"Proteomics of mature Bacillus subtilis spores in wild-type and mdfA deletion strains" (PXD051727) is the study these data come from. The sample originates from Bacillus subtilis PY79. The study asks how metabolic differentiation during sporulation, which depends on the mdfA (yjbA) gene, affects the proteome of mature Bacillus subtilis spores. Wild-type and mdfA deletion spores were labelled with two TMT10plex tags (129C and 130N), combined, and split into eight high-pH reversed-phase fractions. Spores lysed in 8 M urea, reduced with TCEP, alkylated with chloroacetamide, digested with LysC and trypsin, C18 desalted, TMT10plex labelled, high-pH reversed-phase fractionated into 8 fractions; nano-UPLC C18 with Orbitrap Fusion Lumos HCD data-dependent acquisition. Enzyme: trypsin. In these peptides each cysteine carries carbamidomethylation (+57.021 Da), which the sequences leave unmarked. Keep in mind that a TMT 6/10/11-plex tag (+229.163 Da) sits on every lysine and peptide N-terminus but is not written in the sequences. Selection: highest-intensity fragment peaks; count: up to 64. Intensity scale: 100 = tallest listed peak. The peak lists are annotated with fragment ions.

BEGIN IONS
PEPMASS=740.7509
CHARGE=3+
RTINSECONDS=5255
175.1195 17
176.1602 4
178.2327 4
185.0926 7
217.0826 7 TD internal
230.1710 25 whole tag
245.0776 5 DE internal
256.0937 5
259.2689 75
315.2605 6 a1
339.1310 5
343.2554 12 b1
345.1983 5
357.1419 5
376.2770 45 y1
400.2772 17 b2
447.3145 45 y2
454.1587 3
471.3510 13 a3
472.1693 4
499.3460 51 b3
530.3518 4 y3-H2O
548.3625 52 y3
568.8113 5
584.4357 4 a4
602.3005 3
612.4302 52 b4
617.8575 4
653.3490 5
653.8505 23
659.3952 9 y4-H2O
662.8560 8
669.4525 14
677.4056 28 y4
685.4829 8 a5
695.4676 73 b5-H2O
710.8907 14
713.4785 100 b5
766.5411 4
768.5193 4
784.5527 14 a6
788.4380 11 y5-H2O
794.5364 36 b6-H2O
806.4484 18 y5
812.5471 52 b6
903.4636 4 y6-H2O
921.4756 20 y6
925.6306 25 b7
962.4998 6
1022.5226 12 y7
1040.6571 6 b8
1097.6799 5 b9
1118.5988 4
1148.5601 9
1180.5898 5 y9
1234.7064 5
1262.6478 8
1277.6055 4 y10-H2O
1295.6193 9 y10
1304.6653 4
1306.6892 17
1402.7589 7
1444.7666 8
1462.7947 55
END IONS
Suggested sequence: IGVLTVLN(deam)GTTDEETAK, firm, 99%
Monoisotopic mass: 2219.2302 Da
Precursor mass error: +0.3 ppm
Share of listed intensity explained: 69%
Bonds covered: 16 of 16
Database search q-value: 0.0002
From protein: Elongation factor Ts (tsf, P80700)
Protein's organism: Bacillus subtilis
Measured neutral mass: 2219.231 Da
Order not fixed by the main ion series: none